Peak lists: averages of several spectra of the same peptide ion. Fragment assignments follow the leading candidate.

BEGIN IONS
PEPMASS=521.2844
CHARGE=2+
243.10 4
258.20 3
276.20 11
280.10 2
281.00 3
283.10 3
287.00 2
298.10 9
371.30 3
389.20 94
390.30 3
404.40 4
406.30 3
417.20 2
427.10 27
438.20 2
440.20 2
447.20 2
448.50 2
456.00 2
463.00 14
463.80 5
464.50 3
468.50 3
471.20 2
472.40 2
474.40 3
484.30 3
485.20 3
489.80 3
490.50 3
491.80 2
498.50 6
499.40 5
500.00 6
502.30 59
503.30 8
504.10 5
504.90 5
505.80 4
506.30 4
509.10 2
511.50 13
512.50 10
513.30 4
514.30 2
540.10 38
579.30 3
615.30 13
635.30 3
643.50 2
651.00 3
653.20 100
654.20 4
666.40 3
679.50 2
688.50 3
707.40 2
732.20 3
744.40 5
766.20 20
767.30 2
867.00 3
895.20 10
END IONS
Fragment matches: 653.20 is b5 | 389.20 is y3 | 502.30 is y4 | 540.10 is b4 | 427.10 is b3 | 766.20 is b6 | 615.30 is y5 | 276.20 is y2 | 895.20 is b7 | 298.10 is b2 | 503.30 is y4 13C | 744.40 is y6 | 654.20 is b5 13C | 390.30 is y3 13C | 484.30 is y4-18 | 635.30 is b5-18 | 281.00 is b2-17 | 280.10 is b2-18 | 767.30 is b6 13C
Candidates, best first:
  Q(pyro)WELLLEK [0.99]
Mods: cyclisation to pyroglutamate on Q1
Elemental formula: C50H76N10O14
Theoretical neutral mass: 1040.5542 Da
Matched intensity: 71%
Bonds covered: 6 of 7
From protein: Spectrin alpha chain, non-erythrocytic 1 (Sptan1, P16086)
Position in protein: 130-137
Taxon: Rattus norvegicus

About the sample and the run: The sample originates from Rattus norvegicus. Fragment ions were generated by CID. Low-resolution MS/MS; allow 0.5 m/z on fragment masses.